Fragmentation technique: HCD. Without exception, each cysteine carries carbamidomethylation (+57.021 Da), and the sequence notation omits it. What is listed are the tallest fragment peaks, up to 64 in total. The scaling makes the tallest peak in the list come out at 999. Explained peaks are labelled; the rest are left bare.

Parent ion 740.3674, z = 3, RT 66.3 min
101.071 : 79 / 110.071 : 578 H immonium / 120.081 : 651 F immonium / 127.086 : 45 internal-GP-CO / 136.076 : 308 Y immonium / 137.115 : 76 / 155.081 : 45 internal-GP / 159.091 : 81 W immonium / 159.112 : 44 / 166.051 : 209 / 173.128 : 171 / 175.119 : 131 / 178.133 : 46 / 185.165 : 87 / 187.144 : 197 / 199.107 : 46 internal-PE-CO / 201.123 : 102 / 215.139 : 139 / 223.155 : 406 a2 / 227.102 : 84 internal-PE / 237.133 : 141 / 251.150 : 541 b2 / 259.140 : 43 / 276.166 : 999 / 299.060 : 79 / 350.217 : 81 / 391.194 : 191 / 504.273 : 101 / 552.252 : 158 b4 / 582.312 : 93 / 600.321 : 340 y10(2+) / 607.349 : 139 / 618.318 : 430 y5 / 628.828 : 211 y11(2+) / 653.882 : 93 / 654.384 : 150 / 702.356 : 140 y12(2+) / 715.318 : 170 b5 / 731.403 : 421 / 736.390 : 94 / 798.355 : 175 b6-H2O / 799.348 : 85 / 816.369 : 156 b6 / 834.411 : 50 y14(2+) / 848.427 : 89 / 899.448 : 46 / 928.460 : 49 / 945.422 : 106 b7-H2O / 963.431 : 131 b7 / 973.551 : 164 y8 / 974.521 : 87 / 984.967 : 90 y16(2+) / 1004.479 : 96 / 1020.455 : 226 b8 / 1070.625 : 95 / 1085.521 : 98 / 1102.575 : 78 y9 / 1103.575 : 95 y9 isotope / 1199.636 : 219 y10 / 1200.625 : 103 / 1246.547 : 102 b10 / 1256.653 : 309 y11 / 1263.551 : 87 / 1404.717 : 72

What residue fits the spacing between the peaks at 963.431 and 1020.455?
gap=57.024; residue=glycine (G); residue mass=57.021

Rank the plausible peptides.
* HLWDYTFGPEKLNIDTRN 95%